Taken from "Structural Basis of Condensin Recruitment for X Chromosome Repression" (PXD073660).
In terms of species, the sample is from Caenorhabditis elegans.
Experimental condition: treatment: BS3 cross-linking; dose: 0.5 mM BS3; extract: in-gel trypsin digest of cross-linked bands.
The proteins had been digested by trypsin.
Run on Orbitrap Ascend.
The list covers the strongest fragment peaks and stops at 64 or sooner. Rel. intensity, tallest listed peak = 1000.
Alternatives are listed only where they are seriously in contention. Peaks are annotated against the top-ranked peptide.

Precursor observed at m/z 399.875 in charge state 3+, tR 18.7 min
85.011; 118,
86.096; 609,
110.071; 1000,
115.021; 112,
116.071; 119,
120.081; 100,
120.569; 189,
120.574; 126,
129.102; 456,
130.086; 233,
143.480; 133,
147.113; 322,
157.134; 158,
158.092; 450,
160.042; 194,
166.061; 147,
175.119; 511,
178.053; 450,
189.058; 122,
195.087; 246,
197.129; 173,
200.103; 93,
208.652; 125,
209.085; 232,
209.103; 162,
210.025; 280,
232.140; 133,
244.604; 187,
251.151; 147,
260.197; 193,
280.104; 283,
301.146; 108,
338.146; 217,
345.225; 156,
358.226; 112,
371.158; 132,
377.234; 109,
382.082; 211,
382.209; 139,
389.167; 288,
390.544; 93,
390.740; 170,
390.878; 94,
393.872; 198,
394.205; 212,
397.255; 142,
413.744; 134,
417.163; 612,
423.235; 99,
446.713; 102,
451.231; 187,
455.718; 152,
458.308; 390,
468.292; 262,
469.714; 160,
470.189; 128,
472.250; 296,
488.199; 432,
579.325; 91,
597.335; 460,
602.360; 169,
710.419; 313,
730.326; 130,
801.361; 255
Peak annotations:
* 86.096 = immonium L/I
* 110.071 = immonium H
* 129.102 = y1-H2O
* 130.086 = y1-NH3
* 147.113 = y1
* 166.061 = b1
* 209.085 = b3 2+
* 209.103 = int(HA)
* 244.604 = b4 2+
* 251.151 = int(HL)
* 260.197 = y2
* 280.104 = b2
* 301.146 = b5 2+
* 338.146 = int(EAH)
* 389.167 = a3
* 393.872 = parent-H2O 3+
* 394.205 = parent-H2O 3+ isotope
* 397.255 = y3
* 417.163 = b3
* 451.231 = int(HALE)
* 468.292 = y4
* 469.714 = b8 2+
* 470.189 = b4-H2O
* 488.199 = b4
* 579.325 = y5-H2O
* 597.335 = y5
* 710.419 = y6
* 730.326 = b6
* 801.361 = b7
Assignment: (fo)-HNHALEAHLK
ID confidence: probable
Molecular formula: C52H80N18O15
Matched intensity: 56%
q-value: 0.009
Protein: Chromosome condensation protein dpy-27 (dpy-27, P48996)
Protein's organism: Caenorhabditis elegans